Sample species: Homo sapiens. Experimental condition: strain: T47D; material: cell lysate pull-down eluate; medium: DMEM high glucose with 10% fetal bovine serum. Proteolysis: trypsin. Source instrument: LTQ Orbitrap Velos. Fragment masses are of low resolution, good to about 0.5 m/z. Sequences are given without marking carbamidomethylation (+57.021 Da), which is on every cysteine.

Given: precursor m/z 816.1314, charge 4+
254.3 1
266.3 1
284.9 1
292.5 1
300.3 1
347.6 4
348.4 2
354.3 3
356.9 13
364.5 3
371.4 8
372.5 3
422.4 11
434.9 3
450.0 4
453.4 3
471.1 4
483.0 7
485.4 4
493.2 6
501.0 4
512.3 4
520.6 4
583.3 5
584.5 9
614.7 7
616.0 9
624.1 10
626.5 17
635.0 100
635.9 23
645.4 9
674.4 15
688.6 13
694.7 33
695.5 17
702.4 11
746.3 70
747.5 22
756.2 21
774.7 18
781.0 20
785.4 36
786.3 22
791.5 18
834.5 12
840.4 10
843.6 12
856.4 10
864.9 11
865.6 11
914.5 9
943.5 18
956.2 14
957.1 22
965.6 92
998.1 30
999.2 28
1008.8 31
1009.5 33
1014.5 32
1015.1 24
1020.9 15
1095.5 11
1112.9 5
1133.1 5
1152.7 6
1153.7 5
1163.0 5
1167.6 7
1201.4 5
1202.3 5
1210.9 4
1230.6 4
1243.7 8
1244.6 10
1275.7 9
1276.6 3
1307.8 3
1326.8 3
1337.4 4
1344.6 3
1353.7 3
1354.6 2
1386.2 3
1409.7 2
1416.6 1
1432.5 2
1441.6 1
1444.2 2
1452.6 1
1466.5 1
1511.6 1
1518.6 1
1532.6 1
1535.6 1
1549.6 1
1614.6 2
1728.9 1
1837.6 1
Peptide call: RPQYSNPPVQGEVM[Oxidation]EGADNQGAGEQGRPVR with a sodium ion in place of a proton (+21.982 Da) (unlocalised)
Estimated confidence: fairly confident, 90%
Source protein: Y-box-binding protein 1 (YBX1, P67809); Location: 205-234; Protein's organism: Homo sapiens
Ion assignments:
y3	371.4
y6^2	356.9
y8^2	450.0
y9^2	485.4
y12^2	635.0
y22^3	774.7
b6	746.3
b7	843.6
b7^2	422.4
b10	1167.6
b12	1353.7
b15^2	864.9
b23^2	1210.9
b24^2	1275.7
y10-NH3	1009.5
y22-H2O^2	1152.7
y5 or b10^2	584.5
b15-NH3^2 or b15-H2O^2	856.4
y3+i	372.5
b6+i	747.5
b12+i	1354.6